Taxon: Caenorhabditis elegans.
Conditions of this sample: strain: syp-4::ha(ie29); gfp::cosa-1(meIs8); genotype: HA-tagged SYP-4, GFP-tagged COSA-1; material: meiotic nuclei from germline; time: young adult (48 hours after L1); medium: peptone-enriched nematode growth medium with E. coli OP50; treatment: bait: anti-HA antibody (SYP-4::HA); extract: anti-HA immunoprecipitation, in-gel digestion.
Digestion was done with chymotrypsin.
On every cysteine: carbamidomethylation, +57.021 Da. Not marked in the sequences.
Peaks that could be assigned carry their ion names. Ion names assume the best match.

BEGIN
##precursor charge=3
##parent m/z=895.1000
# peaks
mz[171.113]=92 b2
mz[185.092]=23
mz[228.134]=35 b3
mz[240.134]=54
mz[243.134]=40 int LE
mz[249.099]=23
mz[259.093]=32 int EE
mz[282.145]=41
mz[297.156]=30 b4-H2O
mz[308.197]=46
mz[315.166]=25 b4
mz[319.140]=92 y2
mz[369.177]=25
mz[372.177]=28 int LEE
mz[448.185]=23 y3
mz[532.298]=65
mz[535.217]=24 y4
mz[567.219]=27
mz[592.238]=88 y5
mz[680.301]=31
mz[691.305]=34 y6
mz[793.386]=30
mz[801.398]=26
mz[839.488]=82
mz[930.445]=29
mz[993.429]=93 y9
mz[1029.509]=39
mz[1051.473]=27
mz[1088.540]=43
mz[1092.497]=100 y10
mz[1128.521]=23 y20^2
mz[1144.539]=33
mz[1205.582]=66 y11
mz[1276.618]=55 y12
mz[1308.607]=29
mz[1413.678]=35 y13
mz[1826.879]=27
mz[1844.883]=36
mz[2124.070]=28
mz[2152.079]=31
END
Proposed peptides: {"AVGSLEEIIDDQHAIVSTNVGSEHY": "99%"}
Mods: none
Monoisotopic mass: 2682.2773 Da
Mass error: +0.3 ppm
Share of listed intensity explained: 53%
Bonds covered: 14 of 24
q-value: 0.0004
Source protein: Probable 26S proteasome regulatory subunit 4 (rpt-2, O16368)
Protein's organism: Caenorhabditis elegans
Measured neutral mass: 2682.278 Da
Cleavage: one end was not made by the enzyme
Stretches of unproven order: A1-V2, E6-Q12, S17-N19, H24-Y25